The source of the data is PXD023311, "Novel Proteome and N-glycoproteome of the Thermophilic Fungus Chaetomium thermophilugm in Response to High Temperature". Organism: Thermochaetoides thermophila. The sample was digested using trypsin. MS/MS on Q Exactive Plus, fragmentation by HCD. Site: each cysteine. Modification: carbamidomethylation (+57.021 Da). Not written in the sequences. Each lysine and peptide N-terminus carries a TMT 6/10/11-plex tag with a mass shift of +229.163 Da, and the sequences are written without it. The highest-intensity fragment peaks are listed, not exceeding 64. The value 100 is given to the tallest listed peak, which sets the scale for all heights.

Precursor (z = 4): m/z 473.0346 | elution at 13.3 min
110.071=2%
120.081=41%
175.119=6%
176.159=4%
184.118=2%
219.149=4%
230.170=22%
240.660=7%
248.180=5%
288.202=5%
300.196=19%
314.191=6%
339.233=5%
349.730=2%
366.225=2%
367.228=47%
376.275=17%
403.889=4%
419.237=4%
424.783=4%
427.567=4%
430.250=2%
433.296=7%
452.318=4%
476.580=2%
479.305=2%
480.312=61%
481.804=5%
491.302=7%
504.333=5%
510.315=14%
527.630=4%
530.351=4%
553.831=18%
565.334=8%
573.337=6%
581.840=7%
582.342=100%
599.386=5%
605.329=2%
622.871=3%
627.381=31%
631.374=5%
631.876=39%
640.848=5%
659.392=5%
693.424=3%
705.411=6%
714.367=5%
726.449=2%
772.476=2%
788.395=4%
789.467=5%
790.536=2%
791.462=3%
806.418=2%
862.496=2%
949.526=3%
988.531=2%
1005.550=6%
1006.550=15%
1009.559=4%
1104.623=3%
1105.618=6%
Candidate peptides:
#1 HLFVGSGNKDK | 0.99
Modified residues: only the fixed ones
Formula: C77[13C]12H144N19[15N]3O22
Mass error: -2.4 ppm
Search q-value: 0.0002
Protein match: Uncharacterized protein (CTHT_0060070, G0SEX8)
Residues: 208-218
Protein's organism: Chaetomium thermophilum
Assigned peaks: 110.07: immonium H, 120.08: immonium F, 184.12: b1^2, 230.17: intact tag, 240.66: b2^2, 314.19: b3^2, 339.23: a1, 367.23: b1, 376.28: y1, 424.78: y3^2, 452.32: a2, 480.31: b2, 481.80: y4^2, 491.30: y2, 510.32: y5^2, 553.83: y6^2, 573.34: y7-H2O^2, 582.34: y7^2, 599.39: a3, 622.87: y8-H2O^2, 627.38: b3, 631.88: y8^2, 705.41: y9^2, 726.45: b4